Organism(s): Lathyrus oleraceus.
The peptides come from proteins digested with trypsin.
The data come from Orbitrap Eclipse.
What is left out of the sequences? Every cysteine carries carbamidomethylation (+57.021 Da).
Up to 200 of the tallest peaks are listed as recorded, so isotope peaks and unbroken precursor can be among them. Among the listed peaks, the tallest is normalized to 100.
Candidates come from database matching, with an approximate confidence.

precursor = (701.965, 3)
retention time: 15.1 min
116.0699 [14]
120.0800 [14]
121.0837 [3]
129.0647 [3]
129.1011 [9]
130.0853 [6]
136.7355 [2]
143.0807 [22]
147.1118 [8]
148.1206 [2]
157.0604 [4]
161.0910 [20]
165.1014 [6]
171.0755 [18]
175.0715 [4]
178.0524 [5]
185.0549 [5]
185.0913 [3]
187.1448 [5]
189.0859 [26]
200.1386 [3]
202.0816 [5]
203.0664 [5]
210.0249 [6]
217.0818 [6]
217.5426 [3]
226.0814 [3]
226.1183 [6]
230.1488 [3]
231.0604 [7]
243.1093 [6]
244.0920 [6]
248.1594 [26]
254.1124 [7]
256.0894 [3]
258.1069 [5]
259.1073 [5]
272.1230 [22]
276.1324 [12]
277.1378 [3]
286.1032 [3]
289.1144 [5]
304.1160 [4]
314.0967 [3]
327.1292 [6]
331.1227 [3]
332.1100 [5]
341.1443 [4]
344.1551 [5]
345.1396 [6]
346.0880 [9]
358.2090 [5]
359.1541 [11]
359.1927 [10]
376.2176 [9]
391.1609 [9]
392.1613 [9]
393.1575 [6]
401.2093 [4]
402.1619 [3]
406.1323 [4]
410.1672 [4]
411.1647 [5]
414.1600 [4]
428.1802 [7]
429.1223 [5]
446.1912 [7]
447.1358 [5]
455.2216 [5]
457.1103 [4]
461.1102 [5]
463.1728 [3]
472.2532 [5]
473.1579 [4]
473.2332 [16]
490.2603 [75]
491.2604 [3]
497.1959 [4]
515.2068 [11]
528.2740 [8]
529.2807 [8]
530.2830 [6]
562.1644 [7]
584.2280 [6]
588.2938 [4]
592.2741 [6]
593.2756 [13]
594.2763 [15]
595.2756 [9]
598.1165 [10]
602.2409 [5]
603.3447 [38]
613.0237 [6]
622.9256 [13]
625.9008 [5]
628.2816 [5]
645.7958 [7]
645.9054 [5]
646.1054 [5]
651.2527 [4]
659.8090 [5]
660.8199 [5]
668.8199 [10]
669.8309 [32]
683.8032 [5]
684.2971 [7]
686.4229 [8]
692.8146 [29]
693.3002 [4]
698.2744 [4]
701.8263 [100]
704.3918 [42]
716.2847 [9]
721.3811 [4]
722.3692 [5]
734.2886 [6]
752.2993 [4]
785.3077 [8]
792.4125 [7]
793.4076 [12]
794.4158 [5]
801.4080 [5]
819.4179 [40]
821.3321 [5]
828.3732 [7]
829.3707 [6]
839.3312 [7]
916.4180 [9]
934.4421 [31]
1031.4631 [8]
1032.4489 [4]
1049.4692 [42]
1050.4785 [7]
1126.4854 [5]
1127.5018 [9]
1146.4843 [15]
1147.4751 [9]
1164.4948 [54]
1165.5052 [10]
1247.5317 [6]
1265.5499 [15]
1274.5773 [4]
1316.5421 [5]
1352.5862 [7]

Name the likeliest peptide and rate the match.
STTSSSSNSTDDDDTINQTK
Confidence: 0.99
Also possible: none

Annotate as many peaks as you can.
y(2)-NH3++	116.0699
y(1)-H2O	129.1011
y(1)-NH3	130.0853
y(1)	147.1118
internal-SS-H2O	157.0604
a(2)	161.0910
b(2)-H2O	171.0755
internal-SS	175.0715
b(2)	189.0859
internal-SN	202.0816
internal-DD-CO	203.0664
internal-TD	217.0818
y(2)-H2O	230.1488
internal-DD	231.0604
internal-NQ	243.1093
y(2)	248.1594
b(3)-H2O	272.1230
internal-SSN	289.1144
internal-TDD-H2O	314.0967
internal-TDD	332.1100
internal-NQT	344.1551
internal-DDD	346.0880
y(3)-H2O	358.2090
b(4)-H2O	359.1541
y(3)-NH3	359.1927
y(3)	376.2176
y(7)-H2O++	401.2093
b(5)-H2O	446.1912
internal-TDDD	447.1358
internal-DDDD	461.1102
y(4)-H2O	472.2532
y(4)-NH3	473.2332
y(4)	490.2603
y(4) isotope	491.2604
y(5)	603.3447
y(6)	704.3918
b(8)-H2O	734.2886
b(8)	752.2993
y(7)-H2O	801.4080
y(7)	819.4179
b(9)	839.3312
y(8)	934.4421
y(9)-H2O	1031.4631
y(9)-NH3	1032.4489
y(9)	1049.4692
y(9) isotope	1050.4785
y(10)-H2O	1146.4843
y(10)	1164.4948
y(10) isotope	1165.5052
y(11)-H2O	1247.5317
y(11)	1265.5499
y(12)	1352.5862

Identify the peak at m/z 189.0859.
m/z 189.0859 = b(2); the first 2 residues (ST), charge 1+.

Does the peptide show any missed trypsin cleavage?
Zero missed sites.

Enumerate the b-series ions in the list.
b2, b8 and b9.